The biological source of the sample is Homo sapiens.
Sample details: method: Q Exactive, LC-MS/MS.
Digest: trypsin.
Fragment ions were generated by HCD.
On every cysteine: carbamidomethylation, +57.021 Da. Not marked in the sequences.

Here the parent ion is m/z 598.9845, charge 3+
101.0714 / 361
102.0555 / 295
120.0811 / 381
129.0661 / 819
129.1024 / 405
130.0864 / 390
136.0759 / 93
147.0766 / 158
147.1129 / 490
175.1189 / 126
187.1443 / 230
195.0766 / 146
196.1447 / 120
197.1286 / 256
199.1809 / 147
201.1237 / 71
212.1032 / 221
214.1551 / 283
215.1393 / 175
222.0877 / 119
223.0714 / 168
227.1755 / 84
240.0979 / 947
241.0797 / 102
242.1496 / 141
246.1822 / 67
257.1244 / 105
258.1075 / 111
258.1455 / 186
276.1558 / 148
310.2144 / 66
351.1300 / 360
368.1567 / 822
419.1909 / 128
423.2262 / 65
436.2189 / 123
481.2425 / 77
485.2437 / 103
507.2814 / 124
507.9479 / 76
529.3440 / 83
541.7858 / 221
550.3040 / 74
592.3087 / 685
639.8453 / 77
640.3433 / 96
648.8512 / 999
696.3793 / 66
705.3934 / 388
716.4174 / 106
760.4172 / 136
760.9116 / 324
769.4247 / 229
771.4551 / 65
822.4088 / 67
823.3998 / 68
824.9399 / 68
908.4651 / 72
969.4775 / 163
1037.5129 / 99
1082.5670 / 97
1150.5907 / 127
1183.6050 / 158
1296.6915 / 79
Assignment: EQQILTLFRENFEK
Certainty: 0.99
Also possible: none
Calculated monoisotopic mass: 1793.9312 Da
Share of listed intensity explained: 73%
Protein match: Endoribonuclease LACTB2 (LACTB2, Q53H82)
Species: Homo sapiens
Order taken from the database: E1-Q2, R9-N11
Identified fragments:
101.0714,imm(Q)
102.0555,a1
120.0811,imm(F)
129.1024,y1-H2O
130.0864,y1-NH3
147.1129,y1
187.1443,internal-LT-CO
197.1286,internal-LT-H2O
199.1809,internal-IL-CO
214.1551,internal-QI-CO
215.1393,internal-LT
227.1755,internal-IL
240.0979,b2-H2O
241.0797,b2-NH3
242.1496,internal-QI
257.1244,internal-QQ
258.1075,b2
258.1455,y2-H2O
276.1558,y2
368.1567,b3-H2O
423.2262,y3
481.2425,b4-H2O
485.2437,y7^2
541.7858,y8^2
592.3087,y9^2
639.8453,y10-H2O^2
640.3433,y10-NH3^2
648.8512,y10^2
696.3793,y11-H2O^2
705.3934,y11^2
760.4172,y12-H2O^2
760.9116,y12-NH3^2
769.4247,y12^2
822.4088,y6
824.9399,y13-NH3^2
969.4775,y7
1082.5670,y8
1183.6050,y9
1296.6915,y10